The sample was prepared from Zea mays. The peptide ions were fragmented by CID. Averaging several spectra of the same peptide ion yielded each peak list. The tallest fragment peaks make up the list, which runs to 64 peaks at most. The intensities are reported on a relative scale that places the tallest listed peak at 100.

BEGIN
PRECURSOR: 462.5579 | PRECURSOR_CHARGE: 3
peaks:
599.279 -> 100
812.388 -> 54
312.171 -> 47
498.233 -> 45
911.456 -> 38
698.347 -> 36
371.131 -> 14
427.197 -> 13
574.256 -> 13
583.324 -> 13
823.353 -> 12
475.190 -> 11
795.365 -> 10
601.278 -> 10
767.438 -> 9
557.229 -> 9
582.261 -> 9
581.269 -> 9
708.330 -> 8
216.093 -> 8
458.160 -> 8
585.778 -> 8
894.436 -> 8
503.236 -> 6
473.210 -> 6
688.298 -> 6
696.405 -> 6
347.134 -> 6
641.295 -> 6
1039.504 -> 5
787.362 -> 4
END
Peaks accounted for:
m/z 216.093: b2
m/z 312.171: y2
m/z 347.134: b3
m/z 427.197: y3
m/z 458.160: b4-NH3
m/z 473.210: internal-MQVN
m/z 475.190: b4
m/z 498.233: y4
m/z 557.229: b5-NH3
m/z 574.256: b5
m/z 581.269: y5-H2O
m/z 585.778: y10++
m/z 599.279: y5
m/z 641.295: y11-NH3++
m/z 688.298: b6
m/z 698.347: y6
m/z 787.362: b7
m/z 795.365: y7-NH3
m/z 812.388: y7
m/z 894.436: y8-NH3
m/z 911.456: y8
m/z 1039.504: y9
Candidates:
1. SQMQVNVTADHR | 99%
Intensity explained: 84%